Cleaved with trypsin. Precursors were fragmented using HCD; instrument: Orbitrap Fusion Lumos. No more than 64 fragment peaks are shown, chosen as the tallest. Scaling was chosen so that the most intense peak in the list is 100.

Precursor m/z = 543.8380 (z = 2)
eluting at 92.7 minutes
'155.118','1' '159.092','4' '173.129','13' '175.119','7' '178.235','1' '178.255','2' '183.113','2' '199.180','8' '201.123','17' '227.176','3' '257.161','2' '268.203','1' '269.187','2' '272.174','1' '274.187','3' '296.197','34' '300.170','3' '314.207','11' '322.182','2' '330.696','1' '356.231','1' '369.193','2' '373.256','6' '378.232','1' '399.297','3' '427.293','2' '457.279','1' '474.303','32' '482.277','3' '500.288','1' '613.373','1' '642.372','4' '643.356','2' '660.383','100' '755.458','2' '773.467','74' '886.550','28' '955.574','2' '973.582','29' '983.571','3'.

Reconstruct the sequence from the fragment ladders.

Since the precursor at m/z 543.8380 has charge 2+, its neutral mass is 1085.661 Da.

y series from the C-terminal end, starting value H2O + H+ (19.018):
y1 175.119: +156.101 = R
y2 274.187: +99.068 = V
y3 373.256: +99.069 = V
y4 474.303: +101.047 = T
y5 660.383: +186.080 = W
y6 773.467: +113.084 = L/I
y7 886.550: +113.083 = L/I
y8 973.582: +87.032 = S
Last y ion to MH+: 113.09 = L/I

b fragments, read from the N-terminus, starting with one proton (1.007):
b2 201.123: +200.116 = a gap that could be L/I + S, or T + V
b3 314.207: +113.084 = L/I
b4 427.293: +113.086 = L/I
b5 613.373: +186.080 = W

Assigned peptide LSILWTVVR, theoretical mass 1085.660 Da. Note that the steps do not separate L from I.

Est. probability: 99%
Peak identities:
mz,ion
159.092,immonium W
173.129,a2+
175.119,y1+
183.113,b2-H2O+
199.180,internal IL-CO
201.123,b2+
227.176,internal IL
257.161,y2-NH3+
272.174,internal LW-CO
274.187,y2+
296.197,b3-H2O+
300.170,internal LW
314.207,b3+
322.182,y5-NH3++
330.696,y5++
356.231,y3-NH3+
373.256,y3+
378.232,y6-H2O++
399.297,a4+
427.293,b4+
457.279,y4-NH3+
474.303,y4+
500.288,internal SILW
613.373,b5+
642.372,y5-H2O+
643.356,y5-NH3+
660.383,y5+
755.458,y6-H2O+
773.467,y6+
886.550,y7+
955.574,y8-H2O+
973.582,y8+